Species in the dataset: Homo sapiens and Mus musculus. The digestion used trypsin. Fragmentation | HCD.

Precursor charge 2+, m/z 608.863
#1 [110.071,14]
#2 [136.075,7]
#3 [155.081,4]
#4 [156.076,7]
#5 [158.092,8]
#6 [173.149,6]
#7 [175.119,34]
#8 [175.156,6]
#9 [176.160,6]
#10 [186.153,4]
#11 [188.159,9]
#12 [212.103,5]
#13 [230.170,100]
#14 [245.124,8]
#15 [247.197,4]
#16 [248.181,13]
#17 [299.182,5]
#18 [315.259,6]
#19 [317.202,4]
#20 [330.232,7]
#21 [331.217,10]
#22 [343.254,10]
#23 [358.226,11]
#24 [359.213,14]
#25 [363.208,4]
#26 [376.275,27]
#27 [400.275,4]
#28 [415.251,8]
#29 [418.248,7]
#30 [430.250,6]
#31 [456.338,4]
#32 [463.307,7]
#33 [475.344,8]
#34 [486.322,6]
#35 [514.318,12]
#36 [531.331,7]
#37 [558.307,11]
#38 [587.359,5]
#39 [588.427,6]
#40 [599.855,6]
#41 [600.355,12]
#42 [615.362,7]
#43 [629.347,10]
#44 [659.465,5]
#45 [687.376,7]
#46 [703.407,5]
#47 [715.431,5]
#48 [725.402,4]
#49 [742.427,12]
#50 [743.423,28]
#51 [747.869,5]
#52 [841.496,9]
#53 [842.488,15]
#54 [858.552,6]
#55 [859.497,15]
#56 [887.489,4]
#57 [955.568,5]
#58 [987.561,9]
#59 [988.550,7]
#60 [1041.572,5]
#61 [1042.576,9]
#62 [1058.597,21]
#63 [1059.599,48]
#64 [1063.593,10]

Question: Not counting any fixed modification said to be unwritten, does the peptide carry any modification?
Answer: Reportable modification: yes; a TMT 6/10/11-plex tag on the N-terminus.

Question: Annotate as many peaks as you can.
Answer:
- y1 +R, 175.119
- y6, 703.407
- y8 +GV, 859.497
- y8(2+), 430.250
- b1 +[+229.1629]-Q, 358.226
- b2 +G, 415.251
- b3 +V, 514.318
- b4 +T, 615.362
- b5 +Q, 743.423
- b6 +V, 842.488
- b7 +L, 955.568
- y1-NH3, 158.092
- y2-NH3, 245.124
- y8-H2O, 841.496
- b5-H2O, 725.402
- a1, 330.232
- a3, 486.322
- a5, 715.431
- precursor-H2O(2+), 599.855
- precursor-NH3(2+), 600.355
- whole tag, 230.170

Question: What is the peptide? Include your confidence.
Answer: [+229.1629]-QGVTQVLSR (confidence 99%)

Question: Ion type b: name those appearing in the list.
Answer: b1, b2, b3, b4, b5, b6 and b7.

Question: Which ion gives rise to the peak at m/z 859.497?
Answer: The ion y8 accounts for m/z 859.497: the last 8 residues (GVTQVLSR), charge 1+.

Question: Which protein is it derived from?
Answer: DNA-directed RNA polymerase III subunit RPC2 (POLR3B, Q9NW08, Homo sapiens), residues 434 to 442 (shared; other genes: 1).